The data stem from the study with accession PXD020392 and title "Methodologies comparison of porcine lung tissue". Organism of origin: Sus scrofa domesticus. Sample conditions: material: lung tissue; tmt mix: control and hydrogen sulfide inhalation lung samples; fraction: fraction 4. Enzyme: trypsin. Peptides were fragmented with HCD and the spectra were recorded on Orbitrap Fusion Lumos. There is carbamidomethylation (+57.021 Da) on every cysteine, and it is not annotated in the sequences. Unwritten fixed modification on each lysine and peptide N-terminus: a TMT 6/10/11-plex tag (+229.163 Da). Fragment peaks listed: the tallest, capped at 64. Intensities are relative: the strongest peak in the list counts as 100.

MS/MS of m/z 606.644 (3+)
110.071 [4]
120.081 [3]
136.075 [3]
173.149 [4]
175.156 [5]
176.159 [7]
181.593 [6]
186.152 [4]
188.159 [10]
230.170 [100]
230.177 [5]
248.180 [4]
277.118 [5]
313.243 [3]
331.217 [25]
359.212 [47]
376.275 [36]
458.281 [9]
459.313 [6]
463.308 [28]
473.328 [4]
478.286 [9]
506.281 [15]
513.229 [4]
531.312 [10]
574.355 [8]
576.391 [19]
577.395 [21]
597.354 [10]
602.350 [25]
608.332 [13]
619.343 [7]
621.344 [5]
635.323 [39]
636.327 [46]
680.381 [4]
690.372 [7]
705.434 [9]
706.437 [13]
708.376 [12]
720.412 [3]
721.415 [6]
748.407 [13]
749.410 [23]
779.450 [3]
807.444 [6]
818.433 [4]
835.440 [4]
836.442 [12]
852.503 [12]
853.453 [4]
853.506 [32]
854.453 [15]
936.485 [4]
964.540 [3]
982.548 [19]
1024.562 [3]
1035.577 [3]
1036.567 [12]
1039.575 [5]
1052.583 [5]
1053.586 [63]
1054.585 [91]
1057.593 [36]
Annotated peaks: 376.275 is y_1; 458.281 is b_2; 621.344 is b_3; 708.376 is b_4; 807.444 is b_5; 936.485 is b_6; 459.313 is y_2-CH4SO; 506.281 is y_2-NH3; 619.343 is y_3-CH4SO; 818.433 is y_5-CH4SO; 690.372 is b_4-H2O; 680.381 is a_4; 779.450 is a_5; 136.075 is imm. Y; 230.170 is cleaved tag
Peptide call: IDYSVEQACM[Oxidation]K
Reliability: 90%
Not ruled out: nothing close
Intensity explained: 23%
Neutral mass: 1816.910 Da
Stretches of unproven order: I1-D2, Q7-M10